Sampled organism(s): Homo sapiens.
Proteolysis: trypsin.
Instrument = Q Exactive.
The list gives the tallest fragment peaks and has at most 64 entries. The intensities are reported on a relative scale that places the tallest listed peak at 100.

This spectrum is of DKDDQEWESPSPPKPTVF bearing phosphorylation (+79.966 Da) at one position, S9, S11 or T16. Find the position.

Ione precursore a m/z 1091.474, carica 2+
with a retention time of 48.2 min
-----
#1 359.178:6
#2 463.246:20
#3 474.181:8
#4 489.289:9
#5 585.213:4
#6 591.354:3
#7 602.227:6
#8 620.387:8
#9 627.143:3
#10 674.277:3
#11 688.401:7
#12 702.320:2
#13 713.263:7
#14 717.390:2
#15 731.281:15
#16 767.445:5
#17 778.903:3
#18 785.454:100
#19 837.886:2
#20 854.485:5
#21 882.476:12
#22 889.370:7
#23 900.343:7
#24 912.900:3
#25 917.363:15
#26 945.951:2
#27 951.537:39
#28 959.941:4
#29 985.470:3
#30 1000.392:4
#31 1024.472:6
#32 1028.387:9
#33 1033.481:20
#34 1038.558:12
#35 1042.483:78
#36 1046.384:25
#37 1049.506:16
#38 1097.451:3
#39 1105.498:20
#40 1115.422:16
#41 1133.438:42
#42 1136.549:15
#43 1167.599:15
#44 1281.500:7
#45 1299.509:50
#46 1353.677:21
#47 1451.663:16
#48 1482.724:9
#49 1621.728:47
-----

Placement on S11 fits y9 at 1049.506 and b9 at 1133.438; placement on S9 does not. Compatible with y5 at 591.354, y6 at 688.401 and y7 at 785.454: S11. Not compatible: T16. Localized to S11: DKDDQEWESPS(ph)PPKPTVF.

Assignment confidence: 0.99
Assigned peaks: {"474.18": "b4", "585.21": "b5-NH3", "591.35": "y5", "688.40": "y6", "713.26": "b6-H2O", "731.28": "b6", "767.45": "y7-H2O", "785.45": "y7", "854.49": "y8-H3PO4", "889.37": "a7", "900.34": "b7-NH3", "917.36": "b7", "951.54": "y9-H3PO4", "959.94": "b17-H3PO4++", "1028.39": "b8-H2O", "1038.56": "y10-H3PO4", "1042.48": "prec-H3PO4++", "1049.51": "y9", "1115.42": "b9-H2O", "1133.44": "b9", "1136.55": "y10", "1167.60": "y11-H3PO4", "1299.51": "b11-H3PO4", "1353.68": "y12-H3PO4", "1451.66": "y12", "1482.72": "y13-H3PO4", "1621.73": "b14-H3PO4"}